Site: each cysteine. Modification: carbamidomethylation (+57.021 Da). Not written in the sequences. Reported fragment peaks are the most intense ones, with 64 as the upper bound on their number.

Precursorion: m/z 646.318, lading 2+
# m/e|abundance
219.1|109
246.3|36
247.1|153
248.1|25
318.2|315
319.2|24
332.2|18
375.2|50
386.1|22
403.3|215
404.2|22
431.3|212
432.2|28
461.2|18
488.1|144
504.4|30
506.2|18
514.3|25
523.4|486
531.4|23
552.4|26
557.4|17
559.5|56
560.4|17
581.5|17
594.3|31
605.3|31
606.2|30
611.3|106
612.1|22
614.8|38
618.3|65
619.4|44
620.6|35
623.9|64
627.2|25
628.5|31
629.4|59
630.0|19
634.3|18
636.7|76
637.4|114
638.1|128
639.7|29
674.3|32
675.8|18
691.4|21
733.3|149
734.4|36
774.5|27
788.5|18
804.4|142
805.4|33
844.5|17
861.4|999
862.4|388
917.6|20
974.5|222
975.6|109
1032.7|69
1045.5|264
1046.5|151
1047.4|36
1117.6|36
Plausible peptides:
1. FVAIGADNEEAR (almost certain)
Elemental formula: C55H86N16O20
Backbone bonds with an ion: 10 of 11
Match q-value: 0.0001
Measured neutral mass: 1290.621 Da
Stretches of unproven order: F1-V2
What each peak is: {"246.3": "y2+", "375.2": "y3+", "504.4": "y4+", "618.3": "y5+", "733.3": "y6+", "804.4": "y7+", "861.4": "y8+", "974.5": "y9+", "1045.5": "y10+", "523.4": "y10++", "247.1": "b2+", "318.2": "b3+", "559.5": "b6+", "674.3": "b7+", "788.5": "b8+", "917.6": "b9+", "1046.5": "b10+", "1117.6": "b11+", "219.1": "a2+", "403.3": "a4+", "531.4": "a6+", "431.3": "b4+ or y8++", "488.1": "b5+ or y9++", "637.4": "prec-H2O++", "638.1": "prec-NH3++", "560.4": "b6+ isotope", "734.4": "y6+ isotope", "805.4": "y7+ isotope", "862.4": "y8+ isotope", "975.6": "y9+ isotope", "1047.4": "b10+ isotope"}

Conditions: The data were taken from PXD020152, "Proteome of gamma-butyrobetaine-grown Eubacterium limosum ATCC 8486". This sample is of Eubacterium limosum origin. Experimental condition: strain: ATCC 8486; genome: CP019962.1; material: cells; treatment: gamma-butyrobetaine as growth substrate; dose: 50 mM; medium: defined anaerobic low salt medium. Digestion enzyme: trypsin. Acquisition was done on Orbitrap Fusion. The fragment scans are low resolution (about ±0.5 m/z).